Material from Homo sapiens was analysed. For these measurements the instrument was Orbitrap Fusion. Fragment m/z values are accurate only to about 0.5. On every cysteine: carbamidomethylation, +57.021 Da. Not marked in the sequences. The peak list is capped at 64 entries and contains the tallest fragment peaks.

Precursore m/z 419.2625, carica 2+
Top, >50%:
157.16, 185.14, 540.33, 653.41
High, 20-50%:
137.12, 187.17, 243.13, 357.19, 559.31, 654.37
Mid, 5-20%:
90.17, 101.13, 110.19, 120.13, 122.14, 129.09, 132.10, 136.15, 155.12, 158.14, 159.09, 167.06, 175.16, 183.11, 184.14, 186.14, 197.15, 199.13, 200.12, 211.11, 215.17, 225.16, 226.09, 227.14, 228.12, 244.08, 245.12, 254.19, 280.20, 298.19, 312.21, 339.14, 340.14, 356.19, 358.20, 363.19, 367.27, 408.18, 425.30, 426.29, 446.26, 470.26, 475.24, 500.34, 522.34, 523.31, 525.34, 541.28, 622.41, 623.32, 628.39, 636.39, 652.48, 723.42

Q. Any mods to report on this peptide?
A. Yes, the peptide bears a heavy SILAC label on R7.

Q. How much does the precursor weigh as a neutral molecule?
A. Using (m/z − 1.00728) × 2, the mass is 836.510 Da.

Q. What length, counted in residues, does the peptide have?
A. Peptide length = 7 residues.

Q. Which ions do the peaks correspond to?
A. 157.16 = a2 | 167.06 = b2-18 or y1-18 | 185.14 = y1 or b2 | 280.20 = b3-18 or y2-18 | 298.19 = y2 or b3 | 408.18 = y3-18 | 426.29 = y3 | 523.31 = b5-17 or y4-17 | 540.33 = y4 | 541.28 = y4 M+1 | 653.41 = y5 | 654.37 = y5 M+1

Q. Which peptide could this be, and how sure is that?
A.
  ALLNQLR[+10.0083], 0.99